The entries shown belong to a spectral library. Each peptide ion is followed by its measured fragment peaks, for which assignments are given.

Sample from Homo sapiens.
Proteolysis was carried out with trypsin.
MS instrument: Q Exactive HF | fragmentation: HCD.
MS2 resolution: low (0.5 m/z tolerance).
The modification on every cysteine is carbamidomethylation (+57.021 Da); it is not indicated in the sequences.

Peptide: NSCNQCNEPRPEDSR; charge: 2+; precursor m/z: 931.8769
> [1601.7, 4] [b13]
> [1260.4, 5] [b10]
> [1242.5, 4]
> [1199.5, 4]
> [1082.5, 4] [y9-NH3]
> [924.0, 13]
> [923.2, 17] [prec-H2O++]
> [914.6, 4]
> [886.4, 4]
> [857.4, 4] [y7 M+1]
> [856.4, 14] [y7]
> [840.4, 4] [y7-NH3 M+1]
> [839.5, 18] [y7-NH3]
> [838.4, 5] [y7-H2O]
> [821.4, 4]
> [814.4, 5]
> [796.4, 9]
> [700.3, 9]
> [604.2, 8]
> [603.3, 18] [y5]
> [595.3, 14]
> [587.3, 5] [b5-NH3]
> [586.3, 4]
> [428.8, 7] [y7++]
> [403.3, 5]
> [386.2, 4]
> [385.1, 3]
> [377.2, 9] [y3]
> [362.1, 5] [b3]
> [275.1, 4]
> [263.2, 5]
> [262.2, 100] [y2]
> [254.2, 3]
> [245.2, 4] [y2-NH3]
> [244.1, 3] [y2-H2O]
> [227.2, 3]
> [175.2, 9] [y1]
> [158.1, 3]
> [157.1, 3] [y1-H2O]
> [133.1, 6]
Assignment confidence: 99%

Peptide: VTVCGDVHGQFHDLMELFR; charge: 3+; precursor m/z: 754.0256
> [1393.6, 57] [y11 M+1]
> [1392.6, 68] [y11]
> [1208.6, 32] [y9 M+1]
> [1207.6, 38] [y9]
> [1061.5, 24] [y8 M+1]
> [1060.5, 34] [y8]
> [1030.7, 25] [y17++]
> [981.3, 56] [y16++]
> [924.5, 22] [y7 M+1]
> [923.5, 54] [y7]
> [901.5, 35]
> [814.8, 21] [y13++]
> [809.4, 24] [y6 M+1]
> [808.5, 61] [y6]
> [766.0, 53]
> [765.3, 46] [y12++]
> [742.5, 24]
> [727.4, 22]
> [697.4, 25]
> [696.5, 26]
> [695.4, 24] [y5]
> [654.5, 20] [y16+++]
> [639.3, 20]
> [626.5, 25]
> [577.4, 18]
> [569.2, 27]
> [564.4, 19] [y4]
> [541.2, 19]
> [435.3, 27] [y3]
> [432.1, 21] [a4]
> [333.1, 46]
> [307.2, 22]
> [282.2, 28] [b3-H2O]
> [201.2, 45] [b2]
> [183.1, 59] [b2-H2O]
> [175.2, 35] [y1]
> [173.2, 100] [a2]
> [169.2, 38]
> [129.1, 20]
> [128.1, 23]
Assignment confidence: 99%

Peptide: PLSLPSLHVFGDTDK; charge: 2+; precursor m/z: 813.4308
> [1216.6, 18] [y11 M+1]
> [1215.6, 24] [y11]
> [947.4, 15]
> [918.5, 16] [y8]
> [781.3, 30] [y7]
> [683.2, 15] [y6 M+1]
> [682.3, 30] [y6]
> [535.2, 22] [y5]
> [534.3, 29]
> [506.4, 15]
> [454.2, 23]
> [453.2, 21]
> [435.3, 48]
> [407.2, 25]
> [393.2, 16] [b4-H2O]
> [366.2, 21]
> [363.2, 21] [y3]
> [330.1, 14]
> [325.2, 15]
> [299.2, 15]
> [298.1, 91] [b3]
> [280.2, 74] [b3-H2O]
> [272.1, 14]
> [244.1, 15]
> [243.2, 18]
> [237.2, 19]
> [226.2, 15]
> [212.2, 25]
> [211.1, 78] [b2]
> [209.2, 16]
> [201.1, 21]
> [199.1, 45]
> [185.2, 19]
> [184.2, 20]
> [183.1, 100] [a2]
> [175.2, 20]
> [171.2, 26]
> [136.1, 23]
> [130.1, 18]
> [129.2, 22]
Assignment confidence: 99%